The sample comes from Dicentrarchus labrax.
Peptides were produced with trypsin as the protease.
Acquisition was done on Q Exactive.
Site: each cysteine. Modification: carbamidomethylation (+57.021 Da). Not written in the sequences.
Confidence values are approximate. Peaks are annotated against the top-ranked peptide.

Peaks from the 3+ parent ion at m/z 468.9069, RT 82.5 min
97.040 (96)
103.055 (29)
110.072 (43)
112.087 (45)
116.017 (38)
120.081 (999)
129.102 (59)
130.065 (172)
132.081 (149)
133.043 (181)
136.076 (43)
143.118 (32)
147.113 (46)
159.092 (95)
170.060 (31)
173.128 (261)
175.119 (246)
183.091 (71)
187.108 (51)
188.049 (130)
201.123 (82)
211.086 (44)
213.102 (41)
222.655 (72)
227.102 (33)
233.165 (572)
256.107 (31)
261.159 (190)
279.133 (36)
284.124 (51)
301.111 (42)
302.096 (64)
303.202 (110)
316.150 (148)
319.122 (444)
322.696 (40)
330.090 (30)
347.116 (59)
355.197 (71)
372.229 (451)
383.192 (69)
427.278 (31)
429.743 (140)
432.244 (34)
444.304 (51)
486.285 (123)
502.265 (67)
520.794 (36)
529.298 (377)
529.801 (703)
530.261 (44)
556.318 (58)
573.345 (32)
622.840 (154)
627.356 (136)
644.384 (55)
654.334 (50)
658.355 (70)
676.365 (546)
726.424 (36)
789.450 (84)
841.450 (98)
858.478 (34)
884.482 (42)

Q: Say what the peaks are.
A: immonium R-NH3 112.087, a1 133.043, immonium W 159.092, y1 175.119, y3++ 222.655, internal SLD 316.150, a2 319.122, y5++ 322.696, b2 347.116, y6++ 372.229, y3-NH3 427.278, y7++ 429.743, y3 444.304, y8++ 486.285, y9-H2O++ 520.794, y9++ 529.801, y4-NH3 556.318, y4 573.345, y10++ 622.840, y5-NH3 627.356, y5 644.384, y6-NH3 726.424, y7-NH3 841.450, y7 858.478

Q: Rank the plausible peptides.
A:
#1 CWSLDVAELRR (prob. 99%)
Likely also present: FLFPEGVK/2 at m/z 468.76, with y1 147.113, b2 261.159, y3 303.202, y4 432.244, y5 529.298, y6 676.365, y7 789.450